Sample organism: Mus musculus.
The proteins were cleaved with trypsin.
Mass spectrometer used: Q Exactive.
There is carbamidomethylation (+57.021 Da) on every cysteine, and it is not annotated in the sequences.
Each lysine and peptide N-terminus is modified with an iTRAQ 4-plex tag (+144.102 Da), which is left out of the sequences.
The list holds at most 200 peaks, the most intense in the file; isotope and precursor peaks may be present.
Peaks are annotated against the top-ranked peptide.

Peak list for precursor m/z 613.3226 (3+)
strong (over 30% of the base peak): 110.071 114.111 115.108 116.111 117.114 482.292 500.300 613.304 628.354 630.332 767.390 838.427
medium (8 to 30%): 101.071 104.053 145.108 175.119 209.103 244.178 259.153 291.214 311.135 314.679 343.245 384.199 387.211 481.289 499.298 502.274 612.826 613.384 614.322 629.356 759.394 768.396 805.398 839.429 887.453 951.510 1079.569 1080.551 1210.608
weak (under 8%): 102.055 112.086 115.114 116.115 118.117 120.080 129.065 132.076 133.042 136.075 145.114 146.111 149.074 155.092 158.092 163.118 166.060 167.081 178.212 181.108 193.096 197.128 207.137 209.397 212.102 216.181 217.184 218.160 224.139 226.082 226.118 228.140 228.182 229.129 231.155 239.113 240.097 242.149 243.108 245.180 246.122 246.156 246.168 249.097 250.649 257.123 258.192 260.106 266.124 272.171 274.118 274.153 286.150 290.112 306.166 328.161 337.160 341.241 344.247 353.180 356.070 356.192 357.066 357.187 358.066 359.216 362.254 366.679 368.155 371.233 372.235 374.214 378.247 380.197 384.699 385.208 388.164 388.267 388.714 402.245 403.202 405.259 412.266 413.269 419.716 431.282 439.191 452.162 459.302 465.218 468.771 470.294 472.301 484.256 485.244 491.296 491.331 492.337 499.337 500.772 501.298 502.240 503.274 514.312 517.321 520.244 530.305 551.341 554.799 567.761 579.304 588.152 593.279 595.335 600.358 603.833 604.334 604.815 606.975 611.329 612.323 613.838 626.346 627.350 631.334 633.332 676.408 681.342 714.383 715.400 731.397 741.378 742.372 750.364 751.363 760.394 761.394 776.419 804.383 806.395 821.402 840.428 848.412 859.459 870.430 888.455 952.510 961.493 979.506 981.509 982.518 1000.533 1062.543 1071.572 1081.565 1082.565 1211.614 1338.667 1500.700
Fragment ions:
m/z 101.07: imm. Q
m/z 104.05: imm. M
m/z 110.07: imm. H
m/z 112.09: imm. R-NH3
m/z 114.11: tag reporter
m/z 115.11: tag reporter
m/z 115.11: tag reporter
m/z 116.11: tag reporter
m/z 116.12: tag reporter
m/z 117.11: tag reporter
m/z 118.12: tag reporter 13C
m/z 145.11: intact tag
m/z 146.11: intact tag 13C
m/z 158.09: y1-NH3
m/z 175.12: y1
m/z 181.11: internal AH-CO
m/z 209.10: internal AH
m/z 229.13: y2-NH3
m/z 231.16: a1
m/z 242.15: internal QL
m/z 246.16: y2
m/z 257.12: internal QQ
m/z 259.15: b1
m/z 260.11: internal QM
m/z 266.12: internal HQ
m/z 328.16: internal QQA
m/z 337.16: internal AHQ
m/z 357.19: y3-NH3
m/z 359.22: a2
m/z 374.21: y3
m/z 384.20: y6^2
m/z 384.70: y6^2 13C
m/z 387.21: b2
m/z 388.16: internal QMQ
m/z 419.72: y7^2
m/z 465.22: internal AHQQ
m/z 472.30: a3
m/z 485.24: y4-NH3
m/z 500.30: b3
m/z 502.27: y4
m/z 503.27: y4 13C
m/z 600.36: a4
m/z 604.82: b9^2
m/z 611.33: b4-NH3
m/z 628.35: b4
m/z 629.36: b4 13C
m/z 630.33: y5
m/z 631.33: y5 13C
m/z 731.40: a5
m/z 741.38: b5-H2O
m/z 742.37: b5-NH3
m/z 750.36: y6-NH3
m/z 751.36: y6-NH3 13C
m/z 759.39: b5
m/z 760.39: b5 13C
m/z 761.39: b5 13C2
m/z 767.39: y6
m/z 768.40: y6 13C
m/z 821.40: y7-NH3
m/z 838.43: y7
m/z 839.43: y7 13C
m/z 840.43: y7 13C2
m/z 859.46: a6
m/z 870.43: b6-NH3
m/z 887.45: b6
m/z 888.46: b6 13C
m/z 951.51: y8
m/z 952.51: y8 13C
m/z 1000.53: b7
m/z 1062.54: y9-NH3
m/z 1071.57: b8
m/z 1079.57: y9
m/z 1210.61: y10
m/z 1211.61: y10 13C
m/z 1338.67: y11
Best hit: NQLQMQIAHQQQAR [secure, 99%]
Modified residues: only the fixed ones
Theoretical neutral mass: 1836.9499 Da
Explained intensity: 61%
Cleavages seen: 13 of 13
Protein match: Cilia- and flagella-associated protein 53 (Cfap53, Q9D439)
Organism: Mus musculus
Neutral mass: 1836.946 Da
Order taken from the database: none